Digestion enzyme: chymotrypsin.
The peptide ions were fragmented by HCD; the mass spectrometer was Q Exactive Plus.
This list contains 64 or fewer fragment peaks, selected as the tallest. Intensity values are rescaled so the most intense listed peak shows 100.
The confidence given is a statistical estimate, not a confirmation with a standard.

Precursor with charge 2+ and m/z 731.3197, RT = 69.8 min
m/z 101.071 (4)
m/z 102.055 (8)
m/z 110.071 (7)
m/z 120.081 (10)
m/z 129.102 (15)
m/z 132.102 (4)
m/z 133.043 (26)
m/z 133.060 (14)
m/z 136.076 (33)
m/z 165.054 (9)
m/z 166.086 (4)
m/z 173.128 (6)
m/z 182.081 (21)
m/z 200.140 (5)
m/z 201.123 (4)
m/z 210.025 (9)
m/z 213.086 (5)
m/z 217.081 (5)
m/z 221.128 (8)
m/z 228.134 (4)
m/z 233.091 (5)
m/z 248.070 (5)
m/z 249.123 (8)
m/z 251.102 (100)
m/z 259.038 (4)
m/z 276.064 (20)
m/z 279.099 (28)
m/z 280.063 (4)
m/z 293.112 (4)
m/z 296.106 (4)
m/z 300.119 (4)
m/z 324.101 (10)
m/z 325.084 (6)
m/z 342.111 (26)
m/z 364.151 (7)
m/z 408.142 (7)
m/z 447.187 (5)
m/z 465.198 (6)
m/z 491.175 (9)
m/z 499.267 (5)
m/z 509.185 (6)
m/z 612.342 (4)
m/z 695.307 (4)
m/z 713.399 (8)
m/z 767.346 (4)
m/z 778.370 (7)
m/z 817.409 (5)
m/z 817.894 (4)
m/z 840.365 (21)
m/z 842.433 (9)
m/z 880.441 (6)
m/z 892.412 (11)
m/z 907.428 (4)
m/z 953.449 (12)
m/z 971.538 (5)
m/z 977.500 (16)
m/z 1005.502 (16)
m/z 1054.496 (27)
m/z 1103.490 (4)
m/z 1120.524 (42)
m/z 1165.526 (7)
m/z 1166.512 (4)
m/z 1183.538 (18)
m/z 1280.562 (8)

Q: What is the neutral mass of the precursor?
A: A neutral mass of 1460.625 Da follows from (m/z − 1.00728) × 2.

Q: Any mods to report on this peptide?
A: Yes, report carbamidomethylation on C10.

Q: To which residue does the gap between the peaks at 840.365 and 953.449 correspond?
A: The step is 113.084; leucine or isoleucine (L/I) has residue mass 113.084 and matches it.

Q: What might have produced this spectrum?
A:
- DYETIRNIDC[Carbamidomethyl]Y: 99%

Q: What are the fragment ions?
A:
182.08	y1
342.11	y2
840.37	y6
953.45	y7
1054.50	y8
1183.54	y9
279.10	b2
408.14	b3
509.19	b4
778.37	b6
892.41	b7
1005.50	b8
1120.52	b9
1280.56	b10
324.10	y2-18
1165.53	y9-18
1166.51	y9-17
491.18	b4-18
1103.49	b9-17
251.10	a2
977.50	a8
200.14	NI-28 internal
228.13	NI internal
248.07	DC[Carbamidomethyl]-28 internal
276.06	DC[Carbamidomethyl] internal
293.11	YE internal
102.06	immonium E
133.04	immonium C(cam)
136.08	immonium Y

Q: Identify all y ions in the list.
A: y1, y2, y6, y7, y8 and y9.

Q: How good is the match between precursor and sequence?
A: Computed m/z 731.3194, giving +0.4 ppm error.

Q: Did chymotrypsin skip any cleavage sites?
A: 1; cleavage was missed after Y2.

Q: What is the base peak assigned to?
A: The ion observed at m/z 251.102 is a2. It represents the first 2 residues (DY), charge 1+, minus CO.